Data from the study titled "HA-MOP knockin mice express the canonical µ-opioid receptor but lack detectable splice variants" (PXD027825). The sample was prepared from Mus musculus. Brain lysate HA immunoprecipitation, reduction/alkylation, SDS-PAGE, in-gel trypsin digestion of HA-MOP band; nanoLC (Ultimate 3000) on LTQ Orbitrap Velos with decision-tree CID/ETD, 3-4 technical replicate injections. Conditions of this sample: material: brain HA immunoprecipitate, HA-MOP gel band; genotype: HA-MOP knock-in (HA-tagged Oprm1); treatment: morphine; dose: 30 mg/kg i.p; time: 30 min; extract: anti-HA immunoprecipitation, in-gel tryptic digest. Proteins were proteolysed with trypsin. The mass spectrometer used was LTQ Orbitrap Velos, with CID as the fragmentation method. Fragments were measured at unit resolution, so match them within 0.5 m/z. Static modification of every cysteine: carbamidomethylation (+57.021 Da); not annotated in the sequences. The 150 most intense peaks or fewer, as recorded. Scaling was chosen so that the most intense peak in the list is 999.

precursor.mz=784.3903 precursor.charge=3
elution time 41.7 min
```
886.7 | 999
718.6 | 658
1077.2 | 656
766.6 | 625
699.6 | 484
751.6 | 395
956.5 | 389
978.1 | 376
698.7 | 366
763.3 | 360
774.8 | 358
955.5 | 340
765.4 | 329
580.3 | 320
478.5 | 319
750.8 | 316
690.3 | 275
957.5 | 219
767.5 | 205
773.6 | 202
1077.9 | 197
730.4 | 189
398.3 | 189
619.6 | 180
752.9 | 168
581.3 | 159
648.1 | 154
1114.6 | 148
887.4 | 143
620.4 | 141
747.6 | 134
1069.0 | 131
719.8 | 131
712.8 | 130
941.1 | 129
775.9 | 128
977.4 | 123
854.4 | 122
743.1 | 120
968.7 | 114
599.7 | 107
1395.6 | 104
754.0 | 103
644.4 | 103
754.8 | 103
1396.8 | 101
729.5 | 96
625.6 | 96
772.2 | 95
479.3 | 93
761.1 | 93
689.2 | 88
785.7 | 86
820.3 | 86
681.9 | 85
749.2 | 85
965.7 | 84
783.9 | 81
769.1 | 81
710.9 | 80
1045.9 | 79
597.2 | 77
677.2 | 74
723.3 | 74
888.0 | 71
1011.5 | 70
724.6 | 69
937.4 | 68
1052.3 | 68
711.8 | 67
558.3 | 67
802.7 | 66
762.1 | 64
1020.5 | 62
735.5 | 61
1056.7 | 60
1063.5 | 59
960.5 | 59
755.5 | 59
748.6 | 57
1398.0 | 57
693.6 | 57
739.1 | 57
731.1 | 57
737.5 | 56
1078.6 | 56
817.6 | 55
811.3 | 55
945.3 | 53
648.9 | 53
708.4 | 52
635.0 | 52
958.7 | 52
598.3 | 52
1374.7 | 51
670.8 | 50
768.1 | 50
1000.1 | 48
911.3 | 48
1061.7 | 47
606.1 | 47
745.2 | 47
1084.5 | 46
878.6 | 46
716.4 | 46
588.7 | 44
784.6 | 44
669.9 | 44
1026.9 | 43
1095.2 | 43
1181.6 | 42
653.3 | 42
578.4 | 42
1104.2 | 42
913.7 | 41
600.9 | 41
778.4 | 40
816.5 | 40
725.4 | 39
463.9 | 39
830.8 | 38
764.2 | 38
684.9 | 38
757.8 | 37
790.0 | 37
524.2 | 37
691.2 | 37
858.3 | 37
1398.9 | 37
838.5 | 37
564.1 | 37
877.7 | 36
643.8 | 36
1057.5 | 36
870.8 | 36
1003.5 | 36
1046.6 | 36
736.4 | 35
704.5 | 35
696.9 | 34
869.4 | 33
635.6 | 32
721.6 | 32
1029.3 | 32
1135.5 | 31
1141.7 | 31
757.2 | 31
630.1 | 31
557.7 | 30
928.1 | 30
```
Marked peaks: y4 = 398.3; y7 +GM(ox)Q = 730.4; y9 +PQ = 955.5; y9++ = 478.5; y12++ +PGQ = 619.6; y13++ +G = 648.1; y18++ = 886.7; y21++ +PQR = 1077.2; y21+++ = 718.6; y22+++ +P = 750.8; b5 = 580.3; b11 = 1114.6; b14++ +PGQ = 698.7; b15++ +P = 747.6; b19-H2O++ = 968.7; b5 isotope = 581.3
Best hit: TPPQRPPPQ(deam)GGPGQPQGM(ox)QPPGK
Estimated probability: 0.55
Also possible: TPPQ(deam)RPPPQGGPGQPQGM(ox)QPPGK (0.10); TPPQRPPPQGGPGQ(deam)PQGM(ox)QPPGK (0.05)
Same sequence; the site is what is uncertain.
Neutral mass: 2350.149 Da